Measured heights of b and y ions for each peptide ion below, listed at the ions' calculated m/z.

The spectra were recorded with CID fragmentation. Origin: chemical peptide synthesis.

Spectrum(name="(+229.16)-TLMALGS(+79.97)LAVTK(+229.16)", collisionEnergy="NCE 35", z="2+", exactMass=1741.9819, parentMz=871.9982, peak_list=[(331.218, 14, "b1"), (376.276, 63, "y1"), (444.302, 29, "b2"), (464.259, 4, "y6²⁺"), (477.323, 84, "y2"), (549.312, 1, "y8²⁺"), (575.342, 43, "b3"), (576.392, 53, "y3"), (646.380, 64, "b4"), (647.429, 48, "y4"), (650.351, 5, "y10²⁺"), (706.893, 7, "y11²⁺"), (759.464, 79, "b5"), (760.513, 100, "y5"), (816.485, 68, "b6"), (927.511, 8, "y6"), (983.483, 5, "b7"), (984.533, 17, "y7"), (1096.568, 3, "b8"), (1097.617, 14, "y8"), (1167.605, 20, "b9"), (1168.654, 57, "y9"), (1266.673, 36, "b10"), (1299.694, 16, "y10"), (1367.721, 15, "b11"), (1412.779, 4, "y11")])

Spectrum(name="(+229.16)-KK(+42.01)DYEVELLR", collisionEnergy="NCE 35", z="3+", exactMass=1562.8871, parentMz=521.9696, peak_list=[(175.119, 6, "y1"), (264.689, 14, "b2²⁺"), (288.203, 13, "y2"), (315.203, 7, "y5²⁺"), (322.202, 35, "b3²⁺"), (379.724, 2, "y6²⁺"), (401.287, 17, "y3"), (403.734, 28, "b4²⁺"), (461.256, 22, "y7²⁺"), (468.255, 100, "b5²⁺"), (528.371, 14, "b2"), (530.330, 55, "y4"), (582.311, 21, "b7²⁺"), (603.822, 1, "y9²⁺"), (629.398, 66, "y5"), (638.853, 16, "b8²⁺"), (643.398, 29, "b3"), (695.395, 28, "b9²⁺"), (758.441, 34, "y6"), (806.461, 5, "b4"), (921.504, 9, "y7"), (935.504, 4, "b5"), (1036.531, 10, "y8")])

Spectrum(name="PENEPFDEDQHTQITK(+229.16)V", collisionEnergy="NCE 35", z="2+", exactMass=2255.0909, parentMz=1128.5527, peak_list=[(470.188, 11, "b4"), (475.344, 12, "y2"), (576.392, 27, "y3"), (689.476, 11, "y4"), (714.309, 12, "b6"), (771.902, 3, "y11²⁺"), (784.318, 5, "b13²⁺"), (817.534, 11, "y5"), (829.336, 21, "b7"), (891.384, 12, "b15²⁺"), (918.582, 39, "y6"), (958.379, 8, "b8"), (1015.505, 36, "y15²⁺"), (1055.641, 25, "y7"), (1070.013, 12, "b16²⁺"), (1073.406, 23, "b9"), (1080.026, 100, "y16²⁺"), (1183.700, 22, "y8"), (1201.464, 7, "b10"), (1298.727, 22, "y9"), (1338.523, 6, "b11"), (1427.769, 13, "y10"), (1439.571, 2, "b12"), (1542.796, 7, "y11"), (1680.714, 9, "b14"), (1689.865, 2, "y12"), (1786.917, 2, "y13")])

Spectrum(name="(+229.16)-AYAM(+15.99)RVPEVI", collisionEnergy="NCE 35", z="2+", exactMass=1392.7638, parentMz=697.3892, peak_list=[(231.170, 4, "y2"), (301.207, 19, "b1"), (356.721, 3, "y6²⁺"), (360.213, 8, "y3"), (419.726, 26, "b5²⁺"), (457.266, 23, "y4"), (464.271, 15, "b2"), (469.260, 22, "b6²⁺"), (517.786, 2, "b7²⁺"), (535.308, 15, "b3"), (556.334, 6, "y5"), (582.308, 100, "b8²⁺"), (631.842, 93, "b9²⁺"), (682.343, 8, "b4"), (712.435, 7, "y6"), (838.444, 9, "b5"), (859.471, 8, "y7"), (930.508, 11, "y8"), (937.513, 25, "b6"), (1093.571, 28, "y9"), (1163.608, 4, "b8"), (1262.677, 1, "b9")])

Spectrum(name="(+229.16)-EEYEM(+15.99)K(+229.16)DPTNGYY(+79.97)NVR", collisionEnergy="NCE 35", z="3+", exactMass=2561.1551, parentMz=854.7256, peak_list=[(359.213, 2, "b1"), (488.255, 3, "b2"), (631.260, 2, "y4"), (642.831, 4, "b6²⁺"), (651.319, 3, "b3"), (700.344, 100, "b7²⁺"), (748.871, 1, "b8²⁺"), (780.361, 7, "b4"), (794.323, 3, "y5"), (799.395, 4, "b9²⁺"), (818.390, 4, "y11²⁺"), (884.927, 2, "b11²⁺"), (891.908, 2, "y12²⁺"), (965.388, 4, "y7"), (966.458, 4, "b12²⁺"), (1037.961, 4, "y14²⁺"), (1066.435, 5, "y8"), (1087.973, 1, "b13²⁺"), (1102.482, 1, "y15²⁺"), (1144.995, 14, "b14²⁺"), (1163.488, 65, "y9"), (1194.529, 6, "b15²⁺"), (1278.515, 1, "y10")])

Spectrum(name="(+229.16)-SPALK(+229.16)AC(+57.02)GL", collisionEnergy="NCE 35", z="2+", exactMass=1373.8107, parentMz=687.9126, peak_list=[(317.202, 40, "b1"), (349.154, 2, "y3"), (414.255, 1, "b2"), (478.321, 42, "b5²⁺"), (485.292, 7, "b3"), (513.839, 22, "b6²⁺"), (529.815, 27, "y8²⁺"), (593.855, 50, "b7²⁺"), (598.376, 11, "b4"), (622.365, 34, "b8²⁺"), (777.449, 19, "y5"), (890.533, 13, "y6"), (955.634, 4, "b5"), (961.570, 5, "y7"), (1026.671, 4, "b6"), (1058.623, 100, "y8")])